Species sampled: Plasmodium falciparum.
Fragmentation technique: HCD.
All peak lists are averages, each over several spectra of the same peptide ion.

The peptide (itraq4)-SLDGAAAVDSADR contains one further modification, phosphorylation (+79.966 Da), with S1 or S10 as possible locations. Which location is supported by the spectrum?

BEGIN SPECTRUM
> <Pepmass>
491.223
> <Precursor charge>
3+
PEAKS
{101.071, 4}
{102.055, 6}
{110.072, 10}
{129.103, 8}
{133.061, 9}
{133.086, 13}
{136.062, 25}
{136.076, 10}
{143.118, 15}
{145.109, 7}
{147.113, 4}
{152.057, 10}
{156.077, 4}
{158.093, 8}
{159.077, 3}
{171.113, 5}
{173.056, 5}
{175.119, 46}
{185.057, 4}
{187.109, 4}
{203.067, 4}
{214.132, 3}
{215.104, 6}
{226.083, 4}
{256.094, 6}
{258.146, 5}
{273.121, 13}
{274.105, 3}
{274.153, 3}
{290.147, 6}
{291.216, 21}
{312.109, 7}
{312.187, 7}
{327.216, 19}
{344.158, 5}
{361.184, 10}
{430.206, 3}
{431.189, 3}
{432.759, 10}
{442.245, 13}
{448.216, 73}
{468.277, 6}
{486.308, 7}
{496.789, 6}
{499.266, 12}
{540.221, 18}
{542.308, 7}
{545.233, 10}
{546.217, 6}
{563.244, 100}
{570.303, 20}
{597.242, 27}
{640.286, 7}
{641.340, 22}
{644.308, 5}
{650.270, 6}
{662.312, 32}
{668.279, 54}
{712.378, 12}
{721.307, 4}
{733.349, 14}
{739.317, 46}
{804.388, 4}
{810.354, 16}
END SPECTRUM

S1 carries the modification: (itraq4)-S(ph)LDGAAAVDSADR. It is S1, and not S10, that fits y4 at 448.216, y5 at 563.244 and b5 at 668.279.

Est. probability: 99%
Explained peaks: y5 at 563.24, y4 at 448.22, b5 at 668.28, y1 at 175.12, b6 at 739.32, y6 at 662.31, b4 at 597.24, b6-H3PO4 at 641.34, b5-H3PO4 at 570.30, b2-H3PO4 at 327.22, b3 at 540.22, b7 at 810.35, int AV-CO at 143.12, y7 at 733.35, y2-NH3 at 273.12, b3-H3PO4 at 442.25, b7-H3PO4 at 712.38, b4-H3PO4 at 499.27, y3 at 361.18, y5-H2O at 545.23, y1-NH3 at 158.09, a5 at 640.29, b1 at 312.11, intact tag at 145.11, y5-NH3 at 546.22, int VD at 215.10, y2 at 290.15, b5-H2O at 650.27, int DSA-H2O at 256.09, int AV at 171.11, y6-H2O at 644.31, int DG at 173.06, y3-NH3 at 344.16, b6-H2O at 721.31, int DS at 203.07, int DS-H2O at 185.06, int VD-CO at 187.11, y8 at 804.39, int DSA at 274.11, y4-H2O at 430.21, y4-NH3 at 431.19, int SA at 159.08